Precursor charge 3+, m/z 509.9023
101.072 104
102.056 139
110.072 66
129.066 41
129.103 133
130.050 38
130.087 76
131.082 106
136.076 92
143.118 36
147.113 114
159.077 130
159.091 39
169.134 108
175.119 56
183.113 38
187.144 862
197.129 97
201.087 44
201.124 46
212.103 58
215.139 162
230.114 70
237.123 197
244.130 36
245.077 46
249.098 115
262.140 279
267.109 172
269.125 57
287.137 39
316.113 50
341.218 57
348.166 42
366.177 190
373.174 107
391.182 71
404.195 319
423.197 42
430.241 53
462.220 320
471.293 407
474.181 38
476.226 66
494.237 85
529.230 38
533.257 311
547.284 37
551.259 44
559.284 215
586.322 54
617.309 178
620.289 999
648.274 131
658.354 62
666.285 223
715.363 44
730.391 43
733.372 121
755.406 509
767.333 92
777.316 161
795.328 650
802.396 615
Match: EHVGAGDEISAAEDK 99%
Chemical formula: C62H98N18O27
Share of listed intensity explained: 56%
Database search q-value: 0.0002
Organism: Trypanosoma brucei
Precursor neutral mass: 1526.685 Da
Matched peaks: 101.072 = internal-GA-CO | 102.056 = a1 | 110.072 = imm H | 129.066 = internal-GA | 129.103 = y1-H2O | 130.087 = y1-NH3 | 131.082 = internal-SA-CO | 147.113 = y1 | 159.077 = internal-SA | 183.113 = internal-IS-H2O | 201.087 = internal-AE | 201.124 = internal-IS | 212.103 = b4²⁺ | 230.114 = internal-SAA | 244.130 = y2-H2O | 245.077 = internal-DE | 249.098 = b2-H2O | 262.140 = y2 | 267.109 = b2 | 316.113 = internal-AED | 348.166 = b3-H2O | 366.177 = b3 | 373.174 = y3-H2O | 391.182 = y3 | 423.197 = b4 | 462.220 = y4 | 476.226 = b5-H2O | 494.237 = b5 | 533.257 = y5 | 551.259 = b6 | 620.289 = y6 | 648.274 = b7-H2O | 666.285 = b7 | 715.363 = y7-H2O | 733.372 = y7 | 767.333 = a8 | 777.316 = b8-H2O | 795.328 = b8

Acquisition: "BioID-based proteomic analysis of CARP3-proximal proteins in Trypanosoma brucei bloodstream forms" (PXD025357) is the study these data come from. In terms of species, the sample is from Trypanosoma brucei. BioID streptavidin enrichment; short SDS-PAGE single band, reduction, alkylation, in-gel trypsin digest; nanoLC C18 108 min gradient on Q Exactive, positive mode, top-12 data-dependent HCD. Experimental condition: material: cells; time: bloodstream form. Protease for the digest: trypsin. MS used: Q Exactive. Processing: isotope clusters collapsed and converted to charge 1; other peaks left as measured.